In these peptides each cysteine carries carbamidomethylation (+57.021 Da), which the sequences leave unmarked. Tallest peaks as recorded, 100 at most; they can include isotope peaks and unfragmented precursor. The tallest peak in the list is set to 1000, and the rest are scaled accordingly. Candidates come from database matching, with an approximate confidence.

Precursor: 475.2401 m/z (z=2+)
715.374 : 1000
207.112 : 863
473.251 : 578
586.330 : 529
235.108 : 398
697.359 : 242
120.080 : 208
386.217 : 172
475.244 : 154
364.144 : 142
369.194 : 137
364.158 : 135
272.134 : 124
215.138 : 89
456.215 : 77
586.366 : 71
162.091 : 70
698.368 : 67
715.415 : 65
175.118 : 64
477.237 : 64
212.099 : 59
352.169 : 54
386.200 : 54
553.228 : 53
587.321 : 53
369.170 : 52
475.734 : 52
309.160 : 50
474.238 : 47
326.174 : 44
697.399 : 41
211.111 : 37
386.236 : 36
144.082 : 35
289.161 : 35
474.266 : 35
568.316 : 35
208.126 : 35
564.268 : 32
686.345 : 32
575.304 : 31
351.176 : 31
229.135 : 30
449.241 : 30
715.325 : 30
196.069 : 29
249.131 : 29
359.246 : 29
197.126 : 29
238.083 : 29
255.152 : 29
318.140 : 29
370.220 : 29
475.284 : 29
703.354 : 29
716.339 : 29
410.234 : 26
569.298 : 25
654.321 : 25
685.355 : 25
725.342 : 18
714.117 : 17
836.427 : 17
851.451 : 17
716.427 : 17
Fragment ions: 175.118 [y1 +R], 289.161 [y2 +N], 386.217 [y3 +P], 473.251 [y4 +S], 586.330 [y5 +I], 715.374 [y6 +E], 235.108 [b2 +SF], 364.144 [b3 +E], 477.237 [b4 +I], 564.268 [b5 +S], 272.134 [y2-NH3], 369.194 [y3-NH3], 456.215 [y4-NH3], 568.316 [y5-H2O], 569.298 [y5-NH3], 697.359 [y6-H2O], 207.112 [a2], 449.241 [a4], 475.244 [prec++], 120.080 [immonium F], 698.368 [y6-H2O isotope]
Possible sequences:
1) SFEISPNR (0.99)
Elemental formula: C41H64N12O14 | Mass error: -0.9 ppm | Intensity explained: 73% | Cleavages seen: 6 of 7 | Protein match: Collagen alpha-1(XII) chain (Col12a1, Q60847) | Position in protein: 469-476 | Protein's organism: Mus musculus | Order not shown by the fragments: S1-F2

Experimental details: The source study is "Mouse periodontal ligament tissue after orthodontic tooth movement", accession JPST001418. Species: Mus musculus. The study profiles the extracellular matrix proteome of mouse molar periodontal ligament and how it changes under mechanical loading. Orthodontic tooth movement was induced with a coil spring for 14 days, the contralateral molar served as control, and the mesial (compression) and distal (tension) sides of the ligament were laser-microdissected and analysed separately. The sample: strain: C57BL/6J; material: periodontal ligament, distal side (tension); treatment: none (contralateral control molar); time: 14 days. Proteins were subjected to digestion with trypsin. MS instrument: TripleTOF 5600.